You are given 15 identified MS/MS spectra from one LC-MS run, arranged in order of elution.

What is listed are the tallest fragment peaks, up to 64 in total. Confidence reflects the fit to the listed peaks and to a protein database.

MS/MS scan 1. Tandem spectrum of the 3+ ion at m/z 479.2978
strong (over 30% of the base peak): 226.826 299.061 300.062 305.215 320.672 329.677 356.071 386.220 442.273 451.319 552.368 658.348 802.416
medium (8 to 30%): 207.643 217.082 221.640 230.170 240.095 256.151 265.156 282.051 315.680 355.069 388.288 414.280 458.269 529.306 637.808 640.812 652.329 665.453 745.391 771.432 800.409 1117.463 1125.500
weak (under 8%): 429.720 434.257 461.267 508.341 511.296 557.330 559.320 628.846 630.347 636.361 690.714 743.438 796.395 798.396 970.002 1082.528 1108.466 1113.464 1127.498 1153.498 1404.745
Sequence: [TMTpro]-HSELITK[TMTpro] (confidence 0.99)
Fragment assignments: 217.082 [int(SE)], 221.640 [b1++], 256.151 [b2-H2O++], 265.156 [b2++], 305.215 [whole tag], 320.672 [b3-H2O++], 329.677 [b3++], 386.220 [b4++], 414.280 [a1+], 442.273 [b1+], 451.319 [y1+], 511.296 [b2-H2O+], 529.306 [b2+], 552.368 [y2+], 630.347 [a3+], 658.348 [b3+], 665.453 [y3+], 743.438 [a4+], 771.432 [b4+]

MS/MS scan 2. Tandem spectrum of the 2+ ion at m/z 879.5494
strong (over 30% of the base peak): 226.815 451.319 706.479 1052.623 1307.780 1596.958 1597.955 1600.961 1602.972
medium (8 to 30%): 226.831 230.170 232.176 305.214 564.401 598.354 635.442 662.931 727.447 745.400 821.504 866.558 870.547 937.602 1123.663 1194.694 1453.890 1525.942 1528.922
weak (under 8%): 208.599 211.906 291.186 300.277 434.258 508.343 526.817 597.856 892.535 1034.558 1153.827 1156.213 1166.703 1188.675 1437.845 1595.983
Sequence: [TMTpro]-EK[TMTpro]ADAAIK[TMTpro] (confidence 0.99)
Fragment assignments: 305.214 [whole tag], 434.258 [b1+], 451.319 [y1+], 526.817 [b4++], 564.401 [y2+], 597.856 [b6++], 598.354 [b6++ 13C], 635.442 [y3+], 662.931 [y7++], 706.479 [y4+], 821.504 [y5+], 866.558 [b2+], 870.547 [precursor-H2O++], 892.535 [y6+], 937.602 [b3+], 1052.623 [b4+], 1123.663 [b5+], 1166.703 [a6+], 1194.694 [b6+], 1307.780 [b7+]

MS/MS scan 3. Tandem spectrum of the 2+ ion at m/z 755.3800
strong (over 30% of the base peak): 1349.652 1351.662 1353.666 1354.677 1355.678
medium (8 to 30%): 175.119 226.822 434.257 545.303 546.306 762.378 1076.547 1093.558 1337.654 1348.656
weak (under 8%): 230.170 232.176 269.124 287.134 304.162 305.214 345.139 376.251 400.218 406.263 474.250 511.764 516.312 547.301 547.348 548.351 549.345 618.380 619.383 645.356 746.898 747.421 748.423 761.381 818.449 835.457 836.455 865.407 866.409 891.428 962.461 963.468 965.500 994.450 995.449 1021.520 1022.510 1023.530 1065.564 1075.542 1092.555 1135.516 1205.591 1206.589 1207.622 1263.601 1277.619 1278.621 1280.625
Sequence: [TMTpro]-AMNEDEVIER (confidence 0.90)
Fragment assignments: 175.119 [y1+], 287.134 [y2-NH3+], 304.162 [y2+], 305.214 [whole tag], 376.251 [b1+], 400.218 [y3-NH3+], 516.312 [y4+], 645.356 [y5+], 865.407 [b5+], 994.450 [b6+], 1206.589 [b8+]
Further peaks fit a co-eluting peptide: [TMTpro]-ELAESEGAIER [z=2] - 545.303 [y5+], 618.380 [b3+], 747.421 [b4+], 761.381 [y7+]

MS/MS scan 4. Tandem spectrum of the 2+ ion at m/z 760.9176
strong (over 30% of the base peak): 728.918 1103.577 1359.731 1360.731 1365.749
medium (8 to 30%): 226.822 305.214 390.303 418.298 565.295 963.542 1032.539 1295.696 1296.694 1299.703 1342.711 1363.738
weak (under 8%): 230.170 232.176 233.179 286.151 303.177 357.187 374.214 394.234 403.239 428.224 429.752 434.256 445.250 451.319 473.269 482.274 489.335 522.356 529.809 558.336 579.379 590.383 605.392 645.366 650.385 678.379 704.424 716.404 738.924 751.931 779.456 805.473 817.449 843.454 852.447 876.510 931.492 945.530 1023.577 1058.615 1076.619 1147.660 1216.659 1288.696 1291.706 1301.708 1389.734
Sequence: [TMTpro]-EMISSM[Oxidation]AK[TMTpro] (confidence 0.90)
Fragment assignments: 305.214 [whole tag], 434.256 [b1+], 451.319 [y1+], 522.356 [y2+], 565.295 [b2+], 605.392 [y3-CH4SO+], 650.385 [a3+], 678.379 [b3+], 728.918 [precursor-CH4SO++], 779.456 [y5-CH4SO+], 843.454 [y5+], 852.447 [b5+], 1023.577 [y7-CH4SO+]
Further peaks fit a co-eluting peptide: [TMTpro]-IATNTASIAAQR [z=2] - 303.177 [y2+], 374.214 [y3+], 445.250 [y4+], 489.335 [b2+], 558.336 [y5+], 590.383 [b3+], 645.366 [y6+], 704.424 [b4+], 716.404 [y7+], 805.473 [b5+], 817.449 [y8+], 876.510 [b6+], 931.492 [y9+], 963.542 [b7+], 1032.539 [y10+], 1076.619 [b8+], 1103.577 [y11+], 1147.660 [b9+]

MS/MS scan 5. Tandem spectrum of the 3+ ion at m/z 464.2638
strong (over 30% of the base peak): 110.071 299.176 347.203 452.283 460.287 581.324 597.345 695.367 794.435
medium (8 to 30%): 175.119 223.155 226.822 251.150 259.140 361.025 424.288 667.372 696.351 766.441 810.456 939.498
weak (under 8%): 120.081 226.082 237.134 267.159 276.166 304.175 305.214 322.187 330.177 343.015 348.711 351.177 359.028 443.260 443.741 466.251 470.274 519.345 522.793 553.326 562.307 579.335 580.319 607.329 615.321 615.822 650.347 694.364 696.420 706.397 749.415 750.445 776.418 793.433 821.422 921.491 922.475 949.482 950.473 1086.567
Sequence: [TMTpro]-FENVHLATR (confidence 0.99)
Fragment assignments: 110.071 [immonium H], 120.081 [immonium F], 175.119 [y1+], 223.155 [int(HL-CO)], 237.134 [int(VH)], 251.150 [int(HL)], 259.140 [y2-NH3+], 276.166 [y2+], 299.176 [y5++], 305.214 [whole tag], 322.187 [int(HLA)], 330.177 [y3-NH3+], 347.203 [y3+], 348.711 [y6++], 351.177 [int(NVH)], 424.288 [a1+], 443.260 [y4-NH3+], 452.283 [b1+], 460.287 [y4+], 466.251 [b5++], 522.793 [b6++], 553.326 [a2+], 579.335 [y5-H2O+], 580.319 [y5-NH3+], 581.324 [b2+], 597.345 [y5+], 667.372 [a3+], 695.367 [b3+], 696.420 [y6+], 766.441 [a4+], 776.418 [b4-H2O+], 793.433 [y7-NH3+], 794.435 [b4+], 810.456 [y7+], 921.491 [y8-H2O+], 922.475 [y8-NH3+], 939.498 [y8+]

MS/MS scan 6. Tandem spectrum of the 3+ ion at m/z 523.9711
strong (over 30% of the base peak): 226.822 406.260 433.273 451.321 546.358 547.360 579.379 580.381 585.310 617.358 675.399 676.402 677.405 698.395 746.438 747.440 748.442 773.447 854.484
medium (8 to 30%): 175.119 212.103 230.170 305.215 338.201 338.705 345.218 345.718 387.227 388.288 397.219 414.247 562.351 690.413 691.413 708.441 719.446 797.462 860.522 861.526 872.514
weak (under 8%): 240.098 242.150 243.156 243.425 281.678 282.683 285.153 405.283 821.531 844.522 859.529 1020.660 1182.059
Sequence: [TMTpro]-TPNVGVIGNPAAR (confidence 0.99)
Fragment assignments: 175.119 [y1+], 285.153 [int(IGN)], 305.215 [whole tag], 397.219 [y4-NH3+], 406.260 [b1+], 414.247 [y4+], 585.310 [y6+], 617.358 [b3+], 698.395 [y7+], 773.447 [b5+], 797.462 [y8+], 844.522 [a6+], 854.484 [y9+], 872.514 [b6+]

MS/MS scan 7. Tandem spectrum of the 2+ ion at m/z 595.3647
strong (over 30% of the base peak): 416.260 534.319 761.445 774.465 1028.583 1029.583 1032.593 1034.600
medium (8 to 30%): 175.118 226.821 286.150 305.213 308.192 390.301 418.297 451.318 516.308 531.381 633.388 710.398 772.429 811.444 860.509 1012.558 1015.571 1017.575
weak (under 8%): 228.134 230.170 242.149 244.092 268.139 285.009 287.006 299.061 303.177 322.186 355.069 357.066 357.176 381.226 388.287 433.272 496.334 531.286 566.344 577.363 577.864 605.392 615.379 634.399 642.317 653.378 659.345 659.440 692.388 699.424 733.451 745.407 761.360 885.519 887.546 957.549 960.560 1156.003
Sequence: [TMTpro]-LIQDIQR (confidence 0.99)
Fragment assignments: 175.118 [y1+], 286.150 [y2-NH3+], 303.177 [y2+], 305.213 [whole tag], 357.176 [int(IQD)], 390.301 [a1+], 416.260 [y3+], 418.297 [b1+], 531.286 [y4+], 531.381 [b2+], 642.317 [y5-NH3+], 659.345 [y5+], 659.440 [b3+], 772.429 [y6+], 774.465 [b4+], 887.546 [b5+]
Further peaks fit a co-eluting peptide: [TMTpro]-GATVQVITGSDK[TMTpro] [z=3] - 433.272 [b2+], 451.318 [y1+], 534.319 [b3+], 566.344 [y2+], 633.388 [b4+], 653.378 [y3+], 710.398 [y4+], 761.445 [b5+], 811.444 [y5+], 860.509 [b6+]

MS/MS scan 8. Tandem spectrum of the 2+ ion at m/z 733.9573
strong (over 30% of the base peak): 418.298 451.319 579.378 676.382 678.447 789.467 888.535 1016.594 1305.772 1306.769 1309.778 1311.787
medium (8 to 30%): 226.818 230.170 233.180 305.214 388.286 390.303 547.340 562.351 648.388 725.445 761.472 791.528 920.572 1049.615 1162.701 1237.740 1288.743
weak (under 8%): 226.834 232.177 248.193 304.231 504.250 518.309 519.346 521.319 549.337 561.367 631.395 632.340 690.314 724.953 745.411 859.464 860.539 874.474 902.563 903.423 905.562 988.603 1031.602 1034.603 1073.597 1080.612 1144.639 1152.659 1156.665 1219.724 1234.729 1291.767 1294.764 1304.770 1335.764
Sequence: [TMTpro]-LEEIVQK[TMTpro] (confidence 0.99)
Fragment assignments: 305.214 [whole tag], 390.303 [a1+], 418.298 [b1+], 451.319 [y1+], 519.346 [a2+], 547.340 [b2+], 561.367 [y2-H2O+], 562.351 [y2-NH3+], 579.378 [y2+], 648.388 [a3+], 676.382 [b3+], 678.447 [y3+], 724.953 [precursor-H2O++], 725.445 [precursor-NH3++], 761.472 [a4+], 789.467 [b4+], 791.528 [y4+], 860.539 [a5+], 888.535 [b5+], 902.563 [y5-H2O+], 920.572 [y5+], 988.603 [a6+], 1016.594 [b6+], 1031.602 [y6-H2O+], 1049.615 [y6+]

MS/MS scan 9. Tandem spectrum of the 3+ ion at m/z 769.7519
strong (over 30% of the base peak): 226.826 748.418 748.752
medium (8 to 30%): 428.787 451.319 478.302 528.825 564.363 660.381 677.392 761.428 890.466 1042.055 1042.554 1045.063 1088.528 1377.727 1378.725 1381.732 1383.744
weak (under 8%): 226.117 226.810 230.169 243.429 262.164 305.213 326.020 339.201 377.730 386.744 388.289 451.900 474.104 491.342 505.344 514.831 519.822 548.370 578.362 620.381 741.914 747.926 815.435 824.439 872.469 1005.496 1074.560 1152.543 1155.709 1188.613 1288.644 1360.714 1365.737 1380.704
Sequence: [TMTpro]-RPVNIATVM[Oxidation]DETPQLFR (confidence 0.90)
Fragment assignments: 305.213 [whole tag], 377.730 [b4-NH3++], 478.302 [b6++], 519.822 [b7-H2O++], 528.825 [b7++], 578.362 [b8++], 660.381 [y5+], 748.418 [precursor-CH4SO+++], 748.752 [precursor-CH4SO+++ 13C], 761.428 [y6+], 815.435 [b12-H2O++], 824.439 [b12++], 872.469 [y7-H2O+], 890.466 [y7+], 1005.496 [y8+], 1088.528 [y9-CH4SO+], 1152.543 [y9+], 1155.709 [b8+], 1288.644 [y11-CH4SO+]

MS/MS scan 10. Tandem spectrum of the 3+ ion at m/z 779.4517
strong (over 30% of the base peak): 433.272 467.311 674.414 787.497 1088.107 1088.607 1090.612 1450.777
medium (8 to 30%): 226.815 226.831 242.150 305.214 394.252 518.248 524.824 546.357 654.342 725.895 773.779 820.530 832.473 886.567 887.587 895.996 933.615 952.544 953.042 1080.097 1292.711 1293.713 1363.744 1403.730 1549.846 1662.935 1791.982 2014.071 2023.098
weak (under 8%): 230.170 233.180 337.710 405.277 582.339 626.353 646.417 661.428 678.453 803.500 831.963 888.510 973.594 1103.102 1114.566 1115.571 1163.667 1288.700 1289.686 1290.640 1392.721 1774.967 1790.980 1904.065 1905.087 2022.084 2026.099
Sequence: [TMTpro]-QLQLVSAEDDLAAAK[TMTpro]R (confidence 0.99)
Fragment assignments: 242.150 [int(LQ)], 305.214 [whole tag], 405.277 [a1+], 433.272 [b1+], 467.311 [y6++], 524.824 [y7++], 546.357 [b2+], 582.339 [y8++], 646.417 [a3+], 661.428 [y3-NH3+], 674.414 [b3+], 678.453 [y3+], 725.895 [y11++], 773.779 [precursor-NH3+++], 787.497 [b4+], 803.500 [y5-NH3+], 820.530 [y5+], 831.963 [y13++], 886.567 [b5+], 895.996 [y14++], 933.615 [y6+], 952.544 [y15++], 953.042 [y15++ 13C], 973.594 [b6+], 1163.667 [y8+], 1288.700 [b9+], 1292.711 [y9+], 1293.713 [y9+ 13C], 1363.744 [y10+], 1403.730 [b10+], 1450.777 [y11+], 1549.846 [y12+], 1662.935 [y13+], 1790.980 [y14+], 1791.982 [y14+ 13C], 1904.065 [y15+]

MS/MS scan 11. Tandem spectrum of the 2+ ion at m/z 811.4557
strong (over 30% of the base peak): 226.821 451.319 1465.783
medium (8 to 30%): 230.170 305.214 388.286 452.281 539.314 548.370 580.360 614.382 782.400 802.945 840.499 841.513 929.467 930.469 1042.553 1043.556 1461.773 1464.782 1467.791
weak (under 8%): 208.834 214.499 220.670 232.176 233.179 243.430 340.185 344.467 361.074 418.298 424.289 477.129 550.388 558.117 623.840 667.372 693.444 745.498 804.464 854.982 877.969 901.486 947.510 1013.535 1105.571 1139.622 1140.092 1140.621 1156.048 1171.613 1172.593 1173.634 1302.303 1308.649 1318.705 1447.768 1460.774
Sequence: [TMTpro]-FSQDFIEK[TMTpro] (confidence 0.99)
Fragment assignments: 305.214 [whole tag], 424.289 [a1+], 451.319 [y1+], 452.281 [b1+], 539.314 [b2+], 580.360 [y2+], 667.372 [b3+], 693.444 [y3+], 782.400 [b4+], 802.945 [precursor-NH3++], 929.467 [b5+], 1042.553 [b6+], 1043.556 [b6+ 13C]

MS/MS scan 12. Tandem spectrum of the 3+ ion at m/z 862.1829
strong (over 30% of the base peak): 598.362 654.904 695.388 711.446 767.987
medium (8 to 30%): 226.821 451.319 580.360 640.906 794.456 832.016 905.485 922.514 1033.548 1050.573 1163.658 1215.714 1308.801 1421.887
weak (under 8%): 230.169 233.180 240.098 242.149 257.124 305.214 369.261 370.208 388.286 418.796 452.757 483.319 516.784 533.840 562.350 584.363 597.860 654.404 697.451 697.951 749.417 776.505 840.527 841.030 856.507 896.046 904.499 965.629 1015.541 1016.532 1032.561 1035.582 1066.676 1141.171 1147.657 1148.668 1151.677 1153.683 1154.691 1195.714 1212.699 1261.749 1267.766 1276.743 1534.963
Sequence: [TMTpro]-K[TMTpro]VETELILQQVDEK[TMTpro] (confidence 0.99)
Fragment assignments: 242.149 [int(LQ)], 257.124 [int(QQ)], 305.214 [whole tag], 369.261 [b1++], 370.208 [int(LQQ)], 418.796 [b2++], 451.319 [y1+], 452.757 [y5-H2O++], 483.319 [b3++], 516.784 [y6-H2O++], 533.840 [b4++], 562.350 [y2-H2O+], 580.360 [y2+], 598.362 [b5++], 654.904 [b6++], 695.388 [y3+], 711.446 [b7++], 767.987 [b8++], 794.456 [y4+], 832.016 [b9++], 856.507 [precursor-NH3+++], 896.046 [b10++], 904.499 [y5-H2O+], 905.485 [y5-NH3+], 922.514 [y5+], 965.629 [b3+], 1032.561 [y6-H2O+], 1033.548 [y6-NH3+], 1050.573 [y6+], 1066.676 [b4+], 1163.658 [y7+], 1195.714 [b5+], 1276.743 [y8+], 1308.801 [b6+], 1421.887 [b7+], 1534.963 [b8+]

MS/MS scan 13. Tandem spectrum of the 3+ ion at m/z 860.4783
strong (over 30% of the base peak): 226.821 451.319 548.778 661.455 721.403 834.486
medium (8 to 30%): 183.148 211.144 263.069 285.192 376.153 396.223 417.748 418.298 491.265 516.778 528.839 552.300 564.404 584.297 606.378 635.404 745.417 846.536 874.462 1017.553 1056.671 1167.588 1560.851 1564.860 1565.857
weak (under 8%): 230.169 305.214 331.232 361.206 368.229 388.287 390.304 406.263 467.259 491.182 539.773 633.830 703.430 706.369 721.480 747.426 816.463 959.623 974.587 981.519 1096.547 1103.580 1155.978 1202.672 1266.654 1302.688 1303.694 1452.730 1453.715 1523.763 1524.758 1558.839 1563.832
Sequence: [TMTpro]-TSLDLM[Oxidation]DAVADAPIGQPIK[TMTpro] (confidence 0.99)
Fragment assignments: 183.148 [int(PI-CO)], 211.144 [int(PI)], 263.069 [int(M[Oxidation]D)], 305.214 [whole tag], 331.232 [y3++], 376.153 [int(DLM[Oxidation])], 396.223 [int(PIGQ)], 406.263 [b1+], 451.319 [y1+], 491.182 [int(DLM[Oxidation]D)], 528.839 [y7++], 564.404 [y2+], 606.378 [b3+], 661.455 [y3+], 721.403 [b4+], 834.486 [b5+], 846.536 [y5+], 959.623 [y6+], 981.519 [b6+], 1056.671 [y7+], 1096.547 [b7+], 1167.588 [b8+], 1266.654 [b9+], 1452.730 [b11+], 1523.763 [b12+], 1524.758 [b12+ 13C]
Further peaks fit a co-eluting peptide: [TMTpro]-LGLDTLGIETVER [z=2] - 703.430 [b4+], 974.587 [b7+], 1017.553 [y9+], 1302.688 [y12+]

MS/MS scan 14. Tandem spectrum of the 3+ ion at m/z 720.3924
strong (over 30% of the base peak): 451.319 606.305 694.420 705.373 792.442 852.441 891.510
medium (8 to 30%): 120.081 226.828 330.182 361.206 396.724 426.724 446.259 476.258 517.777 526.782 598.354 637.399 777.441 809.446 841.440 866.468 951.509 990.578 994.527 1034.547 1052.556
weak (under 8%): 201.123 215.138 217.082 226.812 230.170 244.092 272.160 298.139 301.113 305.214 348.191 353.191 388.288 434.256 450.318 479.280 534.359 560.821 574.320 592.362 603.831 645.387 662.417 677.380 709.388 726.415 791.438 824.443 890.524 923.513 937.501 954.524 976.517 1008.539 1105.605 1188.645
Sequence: [TMTpro]-EGDVFVTLGAGDGWK[TMTpro] (confidence 0.99)
Fragment assignments: 120.081 [immonium F], 201.123 [int(VT)], 215.138 [int(TL)], 244.092 [int(AGD)], 272.160 [int(TLG)], 301.113 [int(GAGD)], 305.214 [whole tag], 330.182 [int(FVT-H2O)], 348.191 [int(FVT)], 434.256 [b1+], 451.319 [y1+], 606.305 [b3+], 637.399 [y2+], 677.380 [a4+], 694.420 [y3+], 705.373 [b4+], 777.441 [y12++], 791.438 [y4-H2O+], 809.446 [y4+], 824.443 [a5+], 852.441 [b5+], 866.468 [y5+], 923.513 [a6+], 937.501 [y6+], 951.509 [b6+], 976.517 [y7-H2O+], 994.527 [y7+], 1034.547 [b7-H2O+], 1052.556 [b7+]

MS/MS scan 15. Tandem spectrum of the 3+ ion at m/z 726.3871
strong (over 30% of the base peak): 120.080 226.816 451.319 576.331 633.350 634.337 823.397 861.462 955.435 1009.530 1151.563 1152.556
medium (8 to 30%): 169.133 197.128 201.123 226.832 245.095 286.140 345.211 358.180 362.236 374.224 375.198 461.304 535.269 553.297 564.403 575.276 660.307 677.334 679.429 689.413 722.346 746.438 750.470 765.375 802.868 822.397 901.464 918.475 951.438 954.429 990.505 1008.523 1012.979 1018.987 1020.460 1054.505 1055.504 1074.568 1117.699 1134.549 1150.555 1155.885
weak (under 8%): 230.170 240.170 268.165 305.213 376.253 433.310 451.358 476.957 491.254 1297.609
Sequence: [TMTpro]-AAADLEDLGVQIWTNTR (confidence 0.90)
Fragment assignments: 305.213 [whole tag], 376.253 [b1+], 491.254 [y4+], 633.350 [b4+], 660.307 [y5-NH3+], 677.334 [y5+], 746.438 [b5+], 901.464 [y16++], 918.475 [y7+], 990.505 [b7+], 1074.568 [y9+]
Further peaks fit a co-eluting peptide: [TMTpro]-DDVMGESLYNPM[Oxidation]LPGIVADLK[TMTpro] [z=4] - 451.319 [y1+], 535.269 [b2+], 564.403 [y2+], 634.337 [b3+], 679.429 [y3+], 750.470 [y4+], 765.375 [b4+], 822.397 [b5+], 951.438 [b6+], 1151.563 [b8+]

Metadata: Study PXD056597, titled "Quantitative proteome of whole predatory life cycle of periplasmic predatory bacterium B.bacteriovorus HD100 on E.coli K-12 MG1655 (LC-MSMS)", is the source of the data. The sample was prepared from Bdellovibrio bacteriovorus HD100. Experimental condition: strain: HD100 and K-12 MG1655; material: cell pellet; genotype: wild type; medium: Ca/HEPES buffer. Cleaved with trypsin. The peptides were measured on Orbitrap Fusion Lumos.